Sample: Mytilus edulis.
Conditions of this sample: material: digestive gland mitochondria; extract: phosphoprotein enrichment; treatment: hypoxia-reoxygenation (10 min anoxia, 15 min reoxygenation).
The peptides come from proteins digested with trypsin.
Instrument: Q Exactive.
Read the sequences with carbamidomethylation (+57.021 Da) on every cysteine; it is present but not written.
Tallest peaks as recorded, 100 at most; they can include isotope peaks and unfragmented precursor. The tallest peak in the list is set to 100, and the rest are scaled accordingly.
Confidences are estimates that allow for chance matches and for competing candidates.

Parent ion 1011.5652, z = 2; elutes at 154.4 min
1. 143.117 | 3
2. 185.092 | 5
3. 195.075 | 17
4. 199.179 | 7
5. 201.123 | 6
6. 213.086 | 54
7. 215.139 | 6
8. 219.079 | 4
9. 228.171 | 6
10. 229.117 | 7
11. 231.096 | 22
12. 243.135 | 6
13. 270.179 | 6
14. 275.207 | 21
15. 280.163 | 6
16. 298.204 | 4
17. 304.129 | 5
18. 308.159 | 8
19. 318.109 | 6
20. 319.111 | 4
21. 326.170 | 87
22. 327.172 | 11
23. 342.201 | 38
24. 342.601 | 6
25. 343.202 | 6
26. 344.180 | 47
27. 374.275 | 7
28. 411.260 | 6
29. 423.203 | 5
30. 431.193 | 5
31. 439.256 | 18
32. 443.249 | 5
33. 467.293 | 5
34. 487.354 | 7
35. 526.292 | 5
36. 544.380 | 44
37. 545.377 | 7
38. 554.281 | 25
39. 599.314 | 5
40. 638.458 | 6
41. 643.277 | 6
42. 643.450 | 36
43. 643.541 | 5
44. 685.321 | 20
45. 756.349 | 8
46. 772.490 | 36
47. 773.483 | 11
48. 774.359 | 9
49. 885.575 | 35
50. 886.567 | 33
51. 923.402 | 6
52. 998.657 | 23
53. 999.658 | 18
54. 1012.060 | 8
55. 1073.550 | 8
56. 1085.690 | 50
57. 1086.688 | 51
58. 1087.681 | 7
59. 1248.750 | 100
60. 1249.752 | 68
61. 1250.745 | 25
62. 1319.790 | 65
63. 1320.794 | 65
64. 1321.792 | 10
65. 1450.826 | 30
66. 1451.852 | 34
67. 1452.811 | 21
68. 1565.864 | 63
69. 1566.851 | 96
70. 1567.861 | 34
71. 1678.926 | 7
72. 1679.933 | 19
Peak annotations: 275.207 [y2 +KK] | 374.275 [y3 +V] | 487.354 [y4 +L] | 544.380 [y5 +G] | 643.450 [y6 +V] | 772.490 [y7 +E] | 885.575 [y8 +I] | 998.657 [y9 +L] | 1085.690 [y10 +S] | 1248.750 [y11 +Y] | 1319.790 [y12 +A] | 1450.826 [y13 +M] | 1565.864 [y14 +D] | 1678.926 [y15 +I] | 231.096 [b2 +ET] | 344.180 [b3 +L] | 774.359 [b7] | 213.086 [b2-H2O] | 326.170 [b3-H2O] | 439.256 [b4-H2O] | 554.281 [b5-H2O] | 685.321 [b6-H2O] | 756.349 [b7-H2O] | 201.123 [SL internal] | 215.139 [TL internal] | 228.171 [VK internal] | 229.117 [ID internal] | 243.135 [IE internal] | 270.179 [VGL internal] | 318.109 [DMA internal] | 342.201 [LID internal] | 431.193 [IDMA internal] | 443.249 [TLID internal] | 327.172 [b3-H2O isotope] | 343.202 [LID internal isotope] | 999.658 [y9 isotope] | 1086.688 [y10 isotope] | 1249.752 [y11 isotope] | 1250.745 [y11 2nd isotope] | 1320.794 [y12 isotope] | 1321.792 [y12 2nd isotope]
Proposed sequence: ETLIDMAYSLIEVGLVKK
Confidence: 99%
Mods: none | Calculated mass: 2021.1119 Da | Explained intensity: 74% | Cleavages seen: 15 of 17 | Species: Mytilus edulis | Order not shown by the fragments: E1-T2